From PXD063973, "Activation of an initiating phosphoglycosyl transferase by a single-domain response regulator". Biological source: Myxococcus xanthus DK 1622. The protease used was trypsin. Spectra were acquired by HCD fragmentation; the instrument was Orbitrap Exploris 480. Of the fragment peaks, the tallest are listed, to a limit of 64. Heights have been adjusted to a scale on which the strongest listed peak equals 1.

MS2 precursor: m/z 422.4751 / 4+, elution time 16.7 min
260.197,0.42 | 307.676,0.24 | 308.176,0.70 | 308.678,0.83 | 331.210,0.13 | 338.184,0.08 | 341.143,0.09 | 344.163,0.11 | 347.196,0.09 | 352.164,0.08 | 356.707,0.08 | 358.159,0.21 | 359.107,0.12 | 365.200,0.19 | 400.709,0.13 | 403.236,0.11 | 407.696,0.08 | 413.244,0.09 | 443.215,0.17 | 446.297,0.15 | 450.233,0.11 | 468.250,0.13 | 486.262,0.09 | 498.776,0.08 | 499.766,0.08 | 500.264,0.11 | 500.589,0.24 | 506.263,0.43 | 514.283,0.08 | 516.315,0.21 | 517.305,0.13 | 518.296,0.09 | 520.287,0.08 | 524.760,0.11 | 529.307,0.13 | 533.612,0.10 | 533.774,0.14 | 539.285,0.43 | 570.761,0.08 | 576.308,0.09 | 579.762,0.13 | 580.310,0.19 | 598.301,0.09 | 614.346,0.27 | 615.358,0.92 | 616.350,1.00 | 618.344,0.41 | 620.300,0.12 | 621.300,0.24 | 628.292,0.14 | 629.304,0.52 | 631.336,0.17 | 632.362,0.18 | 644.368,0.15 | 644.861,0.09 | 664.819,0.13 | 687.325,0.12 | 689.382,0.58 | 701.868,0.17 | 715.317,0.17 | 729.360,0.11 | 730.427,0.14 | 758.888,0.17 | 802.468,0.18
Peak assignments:
  260.197 y2 +LK
  446.297 y4 +SV
  618.344 y6 +GD
  689.382 y7 +A
  802.468 y8 +L
  498.776 y10^2 +GH
  580.310 y11^2 +Y
  701.868 y13^2 +DK
  468.250 y13^3
  758.888 y14^2 +N
  506.263 y14^3
  539.285 y15^3 +V
  443.215 b8^2
  621.300 b12^2
  664.819 b13^2 +S
Ranked matches: {"AVNDKYGHLAGDSVLK": 0.99}
Modifications: none
Molecular formula: C74H119N21O24
Monoisotopic mass: 1685.8737 Da
Mass error: -1.4 ppm
Source protein: diguanylate cyclase (MXAN_4029, Q1D565)
Position in protein: 175-190
Taxon: Myxococcus xanthus
Neutral mass: 1685.871 Da
Stretches of unproven order: D4-K5, G7-H8, G11-D12, L15-K16